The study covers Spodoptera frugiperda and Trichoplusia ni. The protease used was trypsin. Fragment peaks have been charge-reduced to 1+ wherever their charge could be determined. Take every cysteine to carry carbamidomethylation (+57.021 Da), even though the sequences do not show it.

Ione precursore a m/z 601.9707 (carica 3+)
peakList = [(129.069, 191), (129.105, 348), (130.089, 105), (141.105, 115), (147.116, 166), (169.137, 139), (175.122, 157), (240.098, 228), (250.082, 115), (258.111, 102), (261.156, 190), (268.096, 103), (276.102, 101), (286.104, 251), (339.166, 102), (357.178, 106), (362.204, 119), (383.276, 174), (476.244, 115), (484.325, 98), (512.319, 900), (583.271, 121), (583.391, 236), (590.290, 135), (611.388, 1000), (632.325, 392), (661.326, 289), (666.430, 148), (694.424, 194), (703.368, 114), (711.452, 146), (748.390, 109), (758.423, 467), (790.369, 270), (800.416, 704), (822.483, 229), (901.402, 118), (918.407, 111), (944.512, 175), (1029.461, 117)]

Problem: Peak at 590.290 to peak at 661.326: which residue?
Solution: Here the gap is 71.036, a match for alanine (A) with its residue mass of 71.037.

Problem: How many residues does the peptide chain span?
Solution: 15 residues in total.

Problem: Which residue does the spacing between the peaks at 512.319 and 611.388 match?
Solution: For a gap of 99.069, the match is valine (V), with residue mass 99.068.

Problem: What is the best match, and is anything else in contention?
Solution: RILEVM(+15.99)QQEANNTNK
Reliability: secure, 99%

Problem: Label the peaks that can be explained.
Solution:
240.098 → internal-QE-H2O
258.111 → internal-QE
261.156 → y2
276.102 → internal-M(+15.99)Q
362.204 → y3
383.276 → b3
476.244 → y4
484.325 → a4
512.319 → b4
583.391 → a5
590.290 → y5
611.388 → b5
661.326 → y6
694.424 → b6-CH4SO
758.423 → b6
790.369 → y7
822.483 → b7-CH4SO
901.402 → y8-NH3
1029.461 → y9-NH3

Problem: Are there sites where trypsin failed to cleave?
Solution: Total missed: 1 (after R1).

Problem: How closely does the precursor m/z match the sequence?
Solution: Since the calculated m/z is 601.9721, the error works out to -2.3 ppm.

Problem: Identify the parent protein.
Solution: Insulin-like growth factor 2 mRNA-binding protein 1 isoform X1 (LOC118270986, A0A9R0E6X9, Spodoptera frugiperda), residues 228 to 242; the same sequence is also encoded elsewhere (other genes: 1).